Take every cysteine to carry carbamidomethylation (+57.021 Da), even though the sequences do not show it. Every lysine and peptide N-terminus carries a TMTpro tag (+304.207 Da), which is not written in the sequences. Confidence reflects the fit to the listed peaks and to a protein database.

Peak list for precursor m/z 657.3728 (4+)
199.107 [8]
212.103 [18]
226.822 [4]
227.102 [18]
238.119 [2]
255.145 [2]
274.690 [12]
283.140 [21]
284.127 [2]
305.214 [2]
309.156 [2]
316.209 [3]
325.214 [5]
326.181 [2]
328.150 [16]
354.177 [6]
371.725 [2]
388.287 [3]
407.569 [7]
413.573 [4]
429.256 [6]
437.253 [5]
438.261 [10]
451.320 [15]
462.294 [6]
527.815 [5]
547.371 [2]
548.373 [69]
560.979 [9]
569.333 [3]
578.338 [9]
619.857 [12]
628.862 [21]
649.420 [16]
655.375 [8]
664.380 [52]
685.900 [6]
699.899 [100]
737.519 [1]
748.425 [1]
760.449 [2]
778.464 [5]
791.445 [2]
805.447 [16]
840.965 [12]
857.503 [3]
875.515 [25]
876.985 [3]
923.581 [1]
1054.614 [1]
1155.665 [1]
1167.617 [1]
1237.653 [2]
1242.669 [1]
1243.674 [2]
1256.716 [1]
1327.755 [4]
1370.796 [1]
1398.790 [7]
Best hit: KGEMTTAAPNAAPETPK (very high)
Chemical formula: C96[13C]21H195N23[15N]6O35S | Precursor error: +0.1 ppm | Cleavages seen: 15 of 16 | Source protein: FecR protein domain-containing protein (Bd2642, Q6MJX4) | Location: 178-194 | Neutral mass: 2625.462 Da | Stretches of unproven order: G2-E3
Fragment assignments: 199.107 int TP, 212.103 int PN, 227.102 int PE, 274.690 y2(2+), 283.140 int APN, 305.214 intact tag, 316.209 y3-18(2+), 325.214 y3(2+), 328.150 int PET, 354.177 int AAPN, 429.256 y5-18(2+), 438.261 y5(2+), 451.320 y1, 462.294 b3(2+), 527.815 b4(2+), 548.373 y2, 569.333 b5-18(2+), 578.338 b5(2+), 619.857 b6-18(2+), 628.862 b6(2+), 649.420 y3, 655.375 b7-18(2+), 664.380 b7(2+), 699.899 b8(2+), 737.519 b1, 748.425 b9(2+), 760.449 y4-18, 778.464 y4, 805.447 b10(2+), 840.965 b11(2+), 857.503 y5-18, 875.515 y5, 923.581 b3, 1054.614 b4, 1155.665 b5, 1256.716 b6, 1327.755 b7, 1370.796 a8, 1398.790 b8

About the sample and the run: Derived from Bdellovibrio bacteriovorus HD100. The digestion used trypsin. What were the spectra measured on? Orbitrap Fusion Lumos.